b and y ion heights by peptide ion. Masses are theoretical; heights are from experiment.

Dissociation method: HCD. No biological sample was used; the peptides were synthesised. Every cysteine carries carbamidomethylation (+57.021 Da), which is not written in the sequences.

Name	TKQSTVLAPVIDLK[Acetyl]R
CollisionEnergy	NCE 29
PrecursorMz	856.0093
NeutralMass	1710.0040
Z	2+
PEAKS
175.119 / 4 y_1
230.150 / 20 b_2
358.208 / 19 b_3
445.241 / 6 b_4
458.309 / 13 y_3
546.288 / 6 b_5
573.336 / 4 y_4
627.359 / 8 b_12²⁺
645.357 / 17 b_6
686.420 / 4 y_5
741.438 / 4 y_13²⁺
758.441 / 12 b_7
805.485 / 5 y_14²⁺
829.478 / 25 b_8
882.541 / 100 y_7
953.578 / 61 y_8
1066.662 / 71 y_9
1165.730 / 26 y_10
1266.778 / 17 y_11
1353.810 / 30 y_12
1481.869 / 15 y_13
$$$$

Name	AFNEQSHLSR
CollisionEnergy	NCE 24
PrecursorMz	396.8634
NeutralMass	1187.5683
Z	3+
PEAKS
175.119 / 8 y_1
219.113 / 16 b_2
256.651 / 4 y_4²⁺
262.151 / 10 y_2
300.167 / 5 y_5²⁺
364.196 / 8 y_6²⁺
375.235 / 10 y_3
428.717 / 17 y_7²⁺
485.739 / 100 y_8²⁺
512.294 / 10 y_4
559.273 / 28 y_9²⁺
599.326 / 19 y_5
727.385 / 20 y_6
856.427 / 6 y_7
$$$$

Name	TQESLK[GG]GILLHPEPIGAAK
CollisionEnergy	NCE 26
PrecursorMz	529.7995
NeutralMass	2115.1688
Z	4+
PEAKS
147.113 / 3 y_1
218.150 / 1 y_2
230.114 / 14 b_2
346.208 / 2 y_4
359.156 / 5 b_3
391.724 / 10 y_8²⁺
401.209 / 6 b_6²⁺
446.188 / 5 b_4
460.253 / 6 y_9²⁺
486.261 / 1 b_8²⁺
516.795 / 6 y_10²⁺
519.975 / 25 y_14³⁺
556.345 / 8 y_6
557.670 / 6 y_15³⁺
559.272 / 9 b_5
573.338 / 24 y_11²⁺
586.681 / 4 y_16³⁺
599.346 / 1 b_10²⁺
629.695 / 17 y_17³⁺
629.880 / 10 y_12²⁺
658.390 / 100 y_13²⁺
667.875 / 1 b_11²⁺
672.381 / 6 y_18³⁺
779.459 / 6 y_14²⁺
782.441 / 17 y_8
801.410 / 2 b_6
858.432 / 1 b_7
919.500 / 3 y_9
971.516 / 1 b_8
$$$$

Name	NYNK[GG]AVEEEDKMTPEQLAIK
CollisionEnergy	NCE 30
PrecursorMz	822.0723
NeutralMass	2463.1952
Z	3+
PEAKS
147.113 / 25 y_1
260.197 / 23 y_2
278.114 / 38 b_2
331.234 / 19 y_3
392.156 / 10 b_3
399.740 / 12 y_7²⁺
444.318 / 10 y_4
572.377 / 10 y_5
579.831 / 12 y_10²⁺
634.294 / 16 b_4
637.345 / 7 y_11²⁺
701.866 / 9 y_12²⁺
705.331 / 9 b_5
717.828 / 3 b_11²⁺
766.387 / 17 y_13²⁺
783.349 / 5 b_12²⁺
798.472 / 100 y_7
804.400 / 12 b_6
830.909 / 39 y_14²⁺
833.872 / 13 b_13²⁺
880.443 / 46 y_15²⁺
899.520 / 56 y_8
915.961 / 92 y_16²⁺
933.442 / 8 b_7
946.920 / 4 b_15²⁺
1010.949 / 9 b_16²⁺
1030.560 / 44 y_9
1037.030 / 37 y_17²⁺
1094.052 / 69 y_18²⁺
1103.010 / 4 b_18²⁺
1158.655 / 8 y_10
1175.583 / 7 y_19²⁺
1191.528 / 3 b_9
1273.682 / 8 y_11
1306.555 / 4 b_10
1402.725 / 4 y_12
1531.767 / 4 y_13
1660.810 / 3 y_14
$$$$

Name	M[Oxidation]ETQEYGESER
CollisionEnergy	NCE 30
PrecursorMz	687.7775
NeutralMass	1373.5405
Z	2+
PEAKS
175.119 / 15 y_1
277.085 / 72 b_2
304.162 / 4 y_2
378.133 / 20 b_3
391.194 / 28 y_3
506.192 / 6 b_4
520.236 / 14 y_4
577.258 / 90 y_5
635.234 / 12 b_5
740.321 / 89 y_6
869.364 / 75 y_7
997.422 / 60 y_8
1098.470 / 100 y_9
1227.512 / 17 y_10
$$$$

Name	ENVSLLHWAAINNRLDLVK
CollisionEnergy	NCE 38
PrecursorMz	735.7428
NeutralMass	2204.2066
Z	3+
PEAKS
147.113 / 72 y_1
244.093 / 100 b_2
246.181 / 20 y_2
343.161 / 17 b_3
359.265 / 16 y_3
397.214 / 2 b_7²⁺
430.193 / 9 b_4
474.292 / 3 y_4
543.277 / 5 b_5
578.346 / 4 y_10²⁺
587.376 / 2 y_5
613.864 / 8 y_11²⁺
656.361 / 4 b_6
706.904 / 19 y_12²⁺
743.477 / 3 y_6
775.434 / 40 y_13²⁺
793.420 / 8 b_7
831.976 / 7 y_14²⁺
857.520 / 6 y_7
888.518 / 1 y_15²⁺
923.982 / 15 b_16²⁺
932.034 / 7 y_16²⁺
971.563 / 26 y_8
979.500 / 5 b_8
980.524 / 5 b_17²⁺
981.568 / 18 y_17²⁺
1050.537 / 2 b_9
1084.647 / 19 y_9
1121.574 / 4 b_10
1155.684 / 31 y_10
1226.722 / 63 y_11
1412.801 / 41 y_12
1549.860 / 6 y_13
$$$$

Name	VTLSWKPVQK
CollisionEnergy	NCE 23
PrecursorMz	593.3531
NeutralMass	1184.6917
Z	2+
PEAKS
147.113 / 20 y_1
201.123 / 32 b_2
275.171 / 8 y_2
314.207 / 3 b_3
393.237 / 3 y_6²⁺
401.239 / 15 b_4
436.753 / 19 y_7²⁺
471.293 / 43 y_4
493.295 / 100 y_8²⁺
520.300 / 3 b_9²⁺
543.819 / 65 y_9²⁺
587.319 / 10 b_5
599.388 / 27 y_5
715.414 / 9 b_6
785.467 / 37 y_6
872.499 / 74 y_7
911.535 / 14 b_8
985.583 / 48 y_8
1039.594 / 27 b_9
1086.631 / 5 y_9
$$$$